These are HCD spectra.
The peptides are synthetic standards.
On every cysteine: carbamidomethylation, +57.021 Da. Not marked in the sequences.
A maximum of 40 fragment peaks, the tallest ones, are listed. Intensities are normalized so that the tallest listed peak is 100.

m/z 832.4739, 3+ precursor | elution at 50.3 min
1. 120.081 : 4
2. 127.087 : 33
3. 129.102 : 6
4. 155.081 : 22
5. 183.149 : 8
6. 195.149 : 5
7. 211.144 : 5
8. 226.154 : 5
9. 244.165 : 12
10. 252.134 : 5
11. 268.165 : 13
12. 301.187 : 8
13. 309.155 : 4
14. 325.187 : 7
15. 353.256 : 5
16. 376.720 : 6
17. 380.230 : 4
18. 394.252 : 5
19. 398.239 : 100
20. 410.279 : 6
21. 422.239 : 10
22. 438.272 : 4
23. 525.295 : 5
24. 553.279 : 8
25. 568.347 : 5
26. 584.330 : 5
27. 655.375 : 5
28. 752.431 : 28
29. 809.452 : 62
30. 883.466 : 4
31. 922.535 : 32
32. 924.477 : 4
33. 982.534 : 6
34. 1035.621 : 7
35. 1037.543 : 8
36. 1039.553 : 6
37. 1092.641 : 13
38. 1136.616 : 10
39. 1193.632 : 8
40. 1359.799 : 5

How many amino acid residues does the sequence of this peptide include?
The peptide is 27 residues long.

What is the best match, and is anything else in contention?
GPPGLMGKEGIVGPLGILGPSGLPGPK (confidence 99%)

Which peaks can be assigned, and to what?
| m/z | ion |
|---|---|
| 398.239 | y4 |
| 809.452 | y9 |
| 127.087 | a2 |
| 922.535 | y10 |
| 752.431 | y8 |
| 155.081 | b2 |
| 268.165 | int(PGL) |
| 1092.641 | y12 |
| 244.165 | y2 |
| 1136.616 | b12 |
| 422.239 | b5 |
| 1037.543 | b11 |
| 1193.632 | b13 |
| 183.149 | int(PL-28) |
| 553.279 | b6 |
| 301.187 | y3 |
| 1035.621 | y11 |
| 325.187 | int(GPLG) |
| 376.720 | y8^2+ |
| 129.102 | y1-18 |
| 655.375 | y7 |
| 1359.799 | y15 |
| 568.347 | y6 |
| 211.144 | int(PL) |
| 226.154 | y2-18 |
| 252.134 | b3 |
| 309.155 | b4 |
| 380.230 | y4-18 |

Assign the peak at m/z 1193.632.
The ion b13 gives the peak at m/z 1193.632; it corresponds to the first 13 residues (GPPGLMGKEGIVG), charge 1+.

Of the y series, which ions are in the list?
y2, y3, y4, y6, y7, y8, y9, y10, y11, y12 and y15.